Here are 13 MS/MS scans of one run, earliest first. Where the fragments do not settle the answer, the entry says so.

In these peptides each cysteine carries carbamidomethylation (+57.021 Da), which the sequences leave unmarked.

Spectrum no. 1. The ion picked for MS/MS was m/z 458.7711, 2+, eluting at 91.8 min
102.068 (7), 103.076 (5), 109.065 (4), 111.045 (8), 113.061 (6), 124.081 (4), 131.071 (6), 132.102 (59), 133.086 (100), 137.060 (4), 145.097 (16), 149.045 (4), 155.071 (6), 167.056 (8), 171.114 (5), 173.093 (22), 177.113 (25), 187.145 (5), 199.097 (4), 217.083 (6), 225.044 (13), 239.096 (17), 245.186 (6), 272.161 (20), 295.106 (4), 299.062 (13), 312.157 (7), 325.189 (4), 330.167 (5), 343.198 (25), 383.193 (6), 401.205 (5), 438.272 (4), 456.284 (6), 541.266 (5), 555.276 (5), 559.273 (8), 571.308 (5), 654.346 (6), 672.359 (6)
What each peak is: y1 = 132.10, y2 = 245.19, b2 = 173.09, b3 = 272.16, b4 = 343.20, b5 = 456.28, b6 = 571.31, b7 = 672.36, b4-H2O = 325.19, b5-H2O = 438.27, b7-H2O = 654.35, a2 = 145.10, IDT-H2O internal = 312.16, IDT internal = 330.17, AIDT internal = 401.21
Top hit: TAVAIDTIL - confident, 99%
Precursor error: -0.1 ppm

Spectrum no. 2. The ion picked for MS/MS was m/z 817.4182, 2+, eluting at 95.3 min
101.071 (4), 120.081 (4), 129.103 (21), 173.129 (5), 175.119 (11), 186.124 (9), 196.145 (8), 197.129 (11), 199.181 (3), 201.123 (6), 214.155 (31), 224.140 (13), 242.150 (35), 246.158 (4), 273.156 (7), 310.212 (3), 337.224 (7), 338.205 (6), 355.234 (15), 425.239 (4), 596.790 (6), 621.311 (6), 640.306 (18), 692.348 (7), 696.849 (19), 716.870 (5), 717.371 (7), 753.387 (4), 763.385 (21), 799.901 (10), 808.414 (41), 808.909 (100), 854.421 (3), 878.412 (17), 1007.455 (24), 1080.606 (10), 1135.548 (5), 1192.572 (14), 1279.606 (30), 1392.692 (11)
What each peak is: y1 = 175.12, y2 = 246.16, y5 = 621.31, y6 = 692.35, y7 = 763.39, y8 = 878.41, y9 = 1007.46, y10 = 1135.55, y11 = 1192.57, y11++ = 596.79, y12 = 1279.61, y12++ = 640.31, y13 = 1392.69, y13++ = 696.85, y14++ = 753.39, b2 = 242.15, b3 = 355.23, b2-H2O = 224.14, b3-H2O = 337.22, b3-NH3 = 338.21, b4-NH3 = 425.24, b8-NH3 = 854.42, a1 = 101.07, a2 = 214.16, precursor-H2O++ = 808.41, precursor-NH3++ = 808.91, IS-CO internal = 173.13, GK internal = 186.12, IS internal = 201.12, SGK internal = 273.16, imm(F) = 120.08
Top hit: QLISGKEDAANNFAR - confident, 99%
Precursor error: -0.1 ppm

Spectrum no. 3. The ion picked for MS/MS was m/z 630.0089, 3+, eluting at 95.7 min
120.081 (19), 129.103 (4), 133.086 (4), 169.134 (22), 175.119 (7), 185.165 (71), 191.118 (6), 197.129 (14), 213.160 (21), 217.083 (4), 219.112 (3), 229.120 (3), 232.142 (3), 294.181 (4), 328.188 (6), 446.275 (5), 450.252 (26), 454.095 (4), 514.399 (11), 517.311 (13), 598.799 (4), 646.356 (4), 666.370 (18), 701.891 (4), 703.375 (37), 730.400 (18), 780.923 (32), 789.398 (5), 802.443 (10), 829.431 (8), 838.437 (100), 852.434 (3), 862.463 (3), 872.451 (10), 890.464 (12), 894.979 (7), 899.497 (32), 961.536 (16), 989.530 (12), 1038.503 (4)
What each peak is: none made
Top hit: unassigned

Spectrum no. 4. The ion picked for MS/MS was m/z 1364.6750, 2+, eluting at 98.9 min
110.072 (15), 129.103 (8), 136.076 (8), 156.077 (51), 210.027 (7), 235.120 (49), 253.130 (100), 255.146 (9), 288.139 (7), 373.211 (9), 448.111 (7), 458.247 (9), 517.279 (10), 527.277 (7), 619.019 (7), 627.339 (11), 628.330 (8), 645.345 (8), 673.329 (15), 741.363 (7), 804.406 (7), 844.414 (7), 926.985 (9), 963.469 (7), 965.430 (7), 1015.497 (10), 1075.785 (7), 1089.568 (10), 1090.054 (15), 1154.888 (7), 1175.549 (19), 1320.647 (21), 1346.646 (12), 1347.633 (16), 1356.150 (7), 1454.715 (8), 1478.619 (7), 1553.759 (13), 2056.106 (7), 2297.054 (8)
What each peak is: y1 = 156.08, y2 = 253.13, y6 = 673.33, y8 = 965.43, b4 = 373.21, b15 = 1454.72, b16 = 1553.76, y2-H2O = 235.12, precursor-NH3++ = 1356.15, imm(H) = 110.07, imm(Y) = 136.08
Top hit: TTGIVLDSGDGVTHTVPIYEGYSLPH - fairly confident, 90%
Precursor error: -1.4 ppm

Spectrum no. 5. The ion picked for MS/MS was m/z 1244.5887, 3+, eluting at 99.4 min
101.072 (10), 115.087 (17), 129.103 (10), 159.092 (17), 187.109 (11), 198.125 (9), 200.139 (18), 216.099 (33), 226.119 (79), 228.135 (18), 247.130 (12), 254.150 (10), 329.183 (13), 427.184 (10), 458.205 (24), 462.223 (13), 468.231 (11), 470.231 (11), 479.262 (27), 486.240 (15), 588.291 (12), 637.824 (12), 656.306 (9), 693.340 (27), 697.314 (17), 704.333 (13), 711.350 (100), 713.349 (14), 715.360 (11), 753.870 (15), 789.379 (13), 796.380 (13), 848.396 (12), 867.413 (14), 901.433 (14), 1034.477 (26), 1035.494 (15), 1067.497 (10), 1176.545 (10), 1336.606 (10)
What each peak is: y2 = 247.13, y4 = 462.22, y8 = 848.40, y9 = 1034.48, b4 = 458.21, b7 = 711.35, b14 = 1336.61, b7-H2O = 693.34, PGV internal = 254.15, LTN internal = 329.18, PAEE internal = 427.18, PQPGV internal = 479.26, imm(Q) = 101.07, imm(W) = 159.09
Top hit: MTPQPGVPAEEAGAAVAAESSTGTWTTVWTDGLTNLD - tentative, 60%

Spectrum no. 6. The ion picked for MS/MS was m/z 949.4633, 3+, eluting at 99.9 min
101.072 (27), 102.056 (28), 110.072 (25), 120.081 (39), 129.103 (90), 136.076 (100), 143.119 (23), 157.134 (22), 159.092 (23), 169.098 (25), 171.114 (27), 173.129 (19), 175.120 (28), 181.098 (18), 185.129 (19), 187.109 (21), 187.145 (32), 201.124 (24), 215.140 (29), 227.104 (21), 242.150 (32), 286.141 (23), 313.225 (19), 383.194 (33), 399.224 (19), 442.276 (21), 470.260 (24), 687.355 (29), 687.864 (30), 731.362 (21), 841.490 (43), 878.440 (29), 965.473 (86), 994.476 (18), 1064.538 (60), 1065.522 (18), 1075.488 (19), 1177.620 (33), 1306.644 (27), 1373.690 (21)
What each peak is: y1 = 175.12, b2 = 215.14, y12-NH3 = 1373.69, y12-NH3++ = 687.36, a2 = 187.15, imm(Q) = 101.07, imm(E) = 102.06, imm(H) = 110.07, imm(F) = 120.08
Top hit: TIQSESVAHFVPCSAGHHVGRERER - doubtful, 25%; or ELDGVHYELQATDPTEMDLDVIKGR with an M+2 precursor - doubtful, 25%

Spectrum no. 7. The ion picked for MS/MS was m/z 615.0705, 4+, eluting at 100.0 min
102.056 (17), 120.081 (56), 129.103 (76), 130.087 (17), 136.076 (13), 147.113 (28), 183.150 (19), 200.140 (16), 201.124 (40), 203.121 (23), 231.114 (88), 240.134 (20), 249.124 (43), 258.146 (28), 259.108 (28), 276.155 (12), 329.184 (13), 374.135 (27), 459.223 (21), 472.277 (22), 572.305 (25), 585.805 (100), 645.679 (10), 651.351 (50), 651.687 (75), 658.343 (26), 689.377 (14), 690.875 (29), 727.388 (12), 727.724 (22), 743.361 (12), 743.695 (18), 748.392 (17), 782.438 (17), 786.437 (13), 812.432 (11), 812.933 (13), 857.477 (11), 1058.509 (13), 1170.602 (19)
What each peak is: y1 = 147.11, y2 = 276.16, y4 = 472.28, y6 = 658.34, y7 = 786.44, y8 = 857.48, y11 = 1170.60, y11++ = 585.81, y13++ = 690.88, y14++ = 748.39, y15++ = 812.43, y19+++ = 651.35, y21+++ = 727.39, y1-H2O = 129.10, y1-NH3 = 130.09, y2-H2O = 258.15, b2-H2O = 259.11, b3-H2O = 374.14, b10-H2O = 1058.51, a1 = 102.06, a2 = 249.12, AK internal = 200.14, SL internal = 201.12, EAK internal = 329.18, imm(F) = 120.08, y19+++ isotope = 651.69, y21+++ isotope = 727.72, y15++ isotope = 812.93
Top hit: EFDIGSLAKDPLPSEAKGEPVEK with an M+1 precursor - confident, 99%

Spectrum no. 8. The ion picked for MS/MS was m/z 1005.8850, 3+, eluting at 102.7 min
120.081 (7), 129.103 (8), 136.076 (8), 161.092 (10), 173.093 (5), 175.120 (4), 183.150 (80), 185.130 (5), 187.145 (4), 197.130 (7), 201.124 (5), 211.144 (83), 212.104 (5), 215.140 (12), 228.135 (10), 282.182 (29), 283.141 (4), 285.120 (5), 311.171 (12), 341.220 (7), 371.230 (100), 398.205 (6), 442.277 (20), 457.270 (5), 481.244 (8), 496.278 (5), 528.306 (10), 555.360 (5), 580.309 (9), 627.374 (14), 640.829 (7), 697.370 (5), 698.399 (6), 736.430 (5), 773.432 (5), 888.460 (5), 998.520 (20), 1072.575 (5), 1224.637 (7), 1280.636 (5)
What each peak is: y2 = 161.09, y4 = 371.23, b2 = 215.14, b4 = 457.27, b5 = 528.31, b6 = 627.37, b10 = 998.52, b13 = 1280.64, b2-H2O = 197.13, a2 = 187.15, PIA internal = 282.18, NAP internal = 283.14, NPV internal = 311.17, IIN internal = 341.22, SNPV internal = 398.21
Top hit: TLIEAVADNAPNAIINIISNPVNSTVPIAA - fairly confident, 90%
Precursor error: +1.4 ppm

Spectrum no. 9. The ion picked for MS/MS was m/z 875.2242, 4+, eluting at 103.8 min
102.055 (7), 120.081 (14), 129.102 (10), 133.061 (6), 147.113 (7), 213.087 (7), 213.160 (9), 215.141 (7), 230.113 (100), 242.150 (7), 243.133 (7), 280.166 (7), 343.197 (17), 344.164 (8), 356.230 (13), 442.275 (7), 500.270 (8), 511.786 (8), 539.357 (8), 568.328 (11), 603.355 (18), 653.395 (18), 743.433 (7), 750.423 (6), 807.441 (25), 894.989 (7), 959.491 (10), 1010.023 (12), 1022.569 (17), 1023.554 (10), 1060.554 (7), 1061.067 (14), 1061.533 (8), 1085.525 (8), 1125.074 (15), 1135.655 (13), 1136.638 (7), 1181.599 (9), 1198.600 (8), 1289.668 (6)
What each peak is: y1 = 147.11, y5 = 603.36, y6 = 750.42, y7 = 807.44, y16++ = 894.99, y17++ = 959.49, y18++ = 1010.02, y19++ = 1060.55, y20++ = 1125.07, y21++ = 1181.60, b4 = 356.23, b7 = 653.40, b12 = 1022.57, b12++ = 511.79, b13 = 1135.66, b13++ = 568.33, y1-H2O = 129.10, y5-CH4SO = 539.36, IE-CO internal = 215.14, AGL internal = 242.15, IE internal = 243.13, PVM(+15.99) internal = 344.16, imm(E) = 102.06, imm(F) = 120.08
Top hit: KAGVPTVPGSAGLIETTEEAVRVANEIGFPVM(+15.99)IK with an M+1 precursor - fairly confident, 90%

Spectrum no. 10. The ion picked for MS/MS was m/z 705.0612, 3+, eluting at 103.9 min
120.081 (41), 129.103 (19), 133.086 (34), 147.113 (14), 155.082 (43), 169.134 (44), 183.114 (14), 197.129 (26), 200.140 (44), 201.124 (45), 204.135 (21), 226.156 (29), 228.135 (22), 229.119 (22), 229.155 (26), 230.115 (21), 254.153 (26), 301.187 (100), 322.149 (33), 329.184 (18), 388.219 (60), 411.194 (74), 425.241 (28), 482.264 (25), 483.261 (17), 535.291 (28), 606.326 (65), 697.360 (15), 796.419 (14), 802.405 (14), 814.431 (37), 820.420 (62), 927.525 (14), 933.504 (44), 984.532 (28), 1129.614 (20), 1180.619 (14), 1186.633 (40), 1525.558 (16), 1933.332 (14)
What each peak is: y1 = 147.11, y2 = 204.14, y3 = 301.19, y4 = 388.22, y5 = 535.29, y6 = 606.33, y8 = 820.42, y9 = 933.50, y11 = 1129.61, y12 = 1186.63, b2 = 229.12, b8 = 814.43, b9 = 927.53, b10 = 984.53, y1-H2O = 129.10, y8-H2O = 802.41, b7-H2O = 697.36, b8-H2O = 796.42, a2 = 201.12, GP internal = 155.08, PV-CO internal = 169.13, PV internal = 197.13, QV-CO internal = 200.14, QV internal = 228.14, TQ internal = 230.12, GPV internal = 254.15, TQV internal = 329.18, PVLD internal = 425.24, imm(F) = 120.08
Top hit: N(+0.98)IGSITQVIGPVLDVAFSPGK - leaning, 65%; or NIGSITQ(+0.98)VIGPVLDVAFSPGK - doubtful, 20%

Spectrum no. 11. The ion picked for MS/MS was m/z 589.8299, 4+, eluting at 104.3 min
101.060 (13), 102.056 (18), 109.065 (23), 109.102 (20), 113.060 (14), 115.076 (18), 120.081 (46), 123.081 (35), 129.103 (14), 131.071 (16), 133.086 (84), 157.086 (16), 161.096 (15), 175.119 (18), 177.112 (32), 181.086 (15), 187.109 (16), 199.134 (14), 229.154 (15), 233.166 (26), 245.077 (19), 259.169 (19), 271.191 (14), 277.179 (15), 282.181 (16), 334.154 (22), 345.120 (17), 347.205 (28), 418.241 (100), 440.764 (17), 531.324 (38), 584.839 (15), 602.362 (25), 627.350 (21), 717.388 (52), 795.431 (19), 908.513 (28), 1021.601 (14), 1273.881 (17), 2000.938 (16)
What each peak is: y1 = 175.12, y3 = 347.21, y4 = 418.24, y5 = 531.32, y6 = 602.36, y7 = 717.39, b6 = 627.35, b8 = 795.43, b9 = 908.51, b10 = 1021.60, b11++ = 584.84, DE internal = 245.08, PAI internal = 282.18, imm(E) = 102.06, imm(F) = 120.08
Top hit: LAKENAPAIIFIDEIDAIATAR with an M+1 precursor - confident, 99%

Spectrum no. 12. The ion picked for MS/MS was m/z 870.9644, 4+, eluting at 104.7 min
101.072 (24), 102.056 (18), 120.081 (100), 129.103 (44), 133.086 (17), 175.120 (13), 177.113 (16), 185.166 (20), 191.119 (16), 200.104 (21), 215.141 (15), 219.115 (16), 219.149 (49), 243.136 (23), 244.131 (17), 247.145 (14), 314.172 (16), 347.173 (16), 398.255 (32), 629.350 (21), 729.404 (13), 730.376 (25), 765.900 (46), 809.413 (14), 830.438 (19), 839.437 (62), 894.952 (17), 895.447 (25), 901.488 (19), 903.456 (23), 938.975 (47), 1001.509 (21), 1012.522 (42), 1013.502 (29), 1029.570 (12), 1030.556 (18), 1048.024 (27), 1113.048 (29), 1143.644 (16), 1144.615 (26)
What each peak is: y1 = 175.12, y6 = 729.40, y7 = 830.44, y8 = 901.49, y9 = 1029.57, y10 = 1144.62, y11++ = 629.35, y13++ = 730.38, y14++ = 765.90, y15++ = 839.44, y16++ = 903.46, y17++ = 938.98, y18++ = 1012.52, y19++ = 1048.02, y24+++ = 895.45, b10 = 1143.64, y16-NH3++ = 894.95, FA-CO internal = 191.12, AQ internal = 200.10, LE-CO internal = 215.14, FA internal = 219.12, LE internal = 243.14, DK internal = 244.13, ELA internal = 314.17, AQF internal = 347.17, imm(Q) = 101.07, imm(E) = 102.06, imm(F) = 120.08
Top hit: LKLELAQFAELEAFAQFASDLDKATQNQLAR with an M+1 precursor - confident, 98%

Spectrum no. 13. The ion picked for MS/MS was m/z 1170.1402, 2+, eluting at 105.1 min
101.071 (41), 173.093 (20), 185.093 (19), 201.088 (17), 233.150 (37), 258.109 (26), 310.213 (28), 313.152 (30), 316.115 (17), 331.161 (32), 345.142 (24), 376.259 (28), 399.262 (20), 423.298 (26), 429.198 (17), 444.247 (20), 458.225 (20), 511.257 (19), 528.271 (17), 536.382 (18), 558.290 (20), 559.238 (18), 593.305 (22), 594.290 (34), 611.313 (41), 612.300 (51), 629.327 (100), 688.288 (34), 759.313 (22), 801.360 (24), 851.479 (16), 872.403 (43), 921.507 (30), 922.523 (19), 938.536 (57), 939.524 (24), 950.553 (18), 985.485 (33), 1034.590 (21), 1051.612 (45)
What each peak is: y2 = 233.15, b3 = 331.16, b4 = 444.25, b5 = 558.29, b6 = 629.33, b9 = 938.54, b10 = 1051.61, y4-H2O = 399.26, b2-H2O = 185.09, b3-H2O = 313.15, b6-H2O = 611.31, b6-NH3 = 612.30, b9-NH3 = 921.51, b10-NH3 = 1034.59, AT internal = 173.09, AE internal = 201.09, GEA internal = 258.11, PLV internal = 310.21, AED internal = 316.12, SGEA internal = 345.14, PLVI internal = 423.30, IAED internal = 429.20, PLVII internal = 536.38, imm(Q) = 101.07
Top hit: TTQLNAPLVIIAEDVSGEALATL - fairly confident, 90%
Precursor error: +1.1 ppm

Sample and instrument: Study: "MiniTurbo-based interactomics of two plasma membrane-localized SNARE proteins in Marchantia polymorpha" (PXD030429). Derived from Marchantia polymorpha. Protease used: trypsin. Spectra were recorded on Q Exactive using HCD fragmentation.